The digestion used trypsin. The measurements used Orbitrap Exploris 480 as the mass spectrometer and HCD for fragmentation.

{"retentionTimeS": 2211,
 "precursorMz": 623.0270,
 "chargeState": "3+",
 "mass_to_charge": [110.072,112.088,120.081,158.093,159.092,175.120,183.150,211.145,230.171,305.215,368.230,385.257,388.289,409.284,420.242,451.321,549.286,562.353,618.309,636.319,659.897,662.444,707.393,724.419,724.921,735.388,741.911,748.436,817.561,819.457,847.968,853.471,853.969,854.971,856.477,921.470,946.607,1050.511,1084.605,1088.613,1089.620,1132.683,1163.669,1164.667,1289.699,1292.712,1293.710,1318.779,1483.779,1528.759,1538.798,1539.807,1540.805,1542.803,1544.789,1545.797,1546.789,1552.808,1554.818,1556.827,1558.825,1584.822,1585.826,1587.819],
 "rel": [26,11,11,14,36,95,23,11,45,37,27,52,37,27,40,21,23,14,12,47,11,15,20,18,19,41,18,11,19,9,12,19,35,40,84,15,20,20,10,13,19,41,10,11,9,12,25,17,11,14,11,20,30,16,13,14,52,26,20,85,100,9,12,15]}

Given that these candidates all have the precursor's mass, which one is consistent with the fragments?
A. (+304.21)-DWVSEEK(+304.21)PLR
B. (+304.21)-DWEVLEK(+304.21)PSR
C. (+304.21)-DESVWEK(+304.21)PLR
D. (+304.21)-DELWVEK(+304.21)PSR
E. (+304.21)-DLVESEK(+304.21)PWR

C, that is, (+304.21)-DESVWEK(+304.21)PLR. Matching b and y ions: 10 for A, 4 for B, 16 for C, 6 for D and 3 for E.

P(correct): 0.99
What each peak is: 175.120 (y1) | 385.257 (y3) | 817.561 (y4) | 409.284 (y4^2+) | 946.607 (y5) | 1132.683 (y6) | 1318.779 (y8) | 659.897 (y8^2+) | 724.419 (y9^2+) | 420.242 (b1) | 549.286 (b2) | 636.319 (b3) | 735.388 (b4) | 921.470 (b5) | 1050.511 (b6) | 741.911 (b7^2+) | 158.093 (y1-17) | 368.230 (y3-17) | 618.309 (b3-18) | 707.393 (a4) | 748.436 (int(WEK(+304.21))) | 112.088 (imm R-17) | 159.092 (imm W) | 305.215 (tag ion) | 724.921 (y9^2+ iso1)